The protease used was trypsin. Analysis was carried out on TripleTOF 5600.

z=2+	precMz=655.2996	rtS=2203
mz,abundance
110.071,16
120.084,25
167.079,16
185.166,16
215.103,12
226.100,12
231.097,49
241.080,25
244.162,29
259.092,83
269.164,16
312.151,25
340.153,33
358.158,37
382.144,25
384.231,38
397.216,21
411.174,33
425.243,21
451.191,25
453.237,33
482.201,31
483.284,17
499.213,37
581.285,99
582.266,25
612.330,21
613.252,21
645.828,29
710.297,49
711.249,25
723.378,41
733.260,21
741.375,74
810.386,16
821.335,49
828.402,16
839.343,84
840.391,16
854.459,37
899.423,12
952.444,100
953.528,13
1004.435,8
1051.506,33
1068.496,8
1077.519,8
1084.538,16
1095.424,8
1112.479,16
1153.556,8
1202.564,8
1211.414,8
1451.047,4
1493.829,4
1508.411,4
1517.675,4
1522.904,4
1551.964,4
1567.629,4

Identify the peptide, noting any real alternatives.
1. EEVIEEVAS(+79.97)PK: firm, 99%

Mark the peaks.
[(231.097, "a2"), (241.080, "b2-H2O"), (244.162, "y2"), (259.092, "b2"), (340.153, "b3-H2O"), (358.158, "b3"), (384.231, "y4-H3PO4"), (411.174, "y7-H2O++"), (453.237, "b4-H2O"), (482.201, "y4"), (483.284, "y5-H3PO4"), (582.266, "b5-H2O"), (612.330, "y6-H3PO4"), (741.375, "y7-H3PO4"), (810.386, "b7-H2O"), (821.335, "y7-H2O"), (828.402, "b7"), (839.343, "y7"), (854.459, "y8-H3PO4"), (899.423, "b8"), (952.444, "y8"), (953.528, "y9-H3PO4"), (1051.506, "y9")]

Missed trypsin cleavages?
There are none.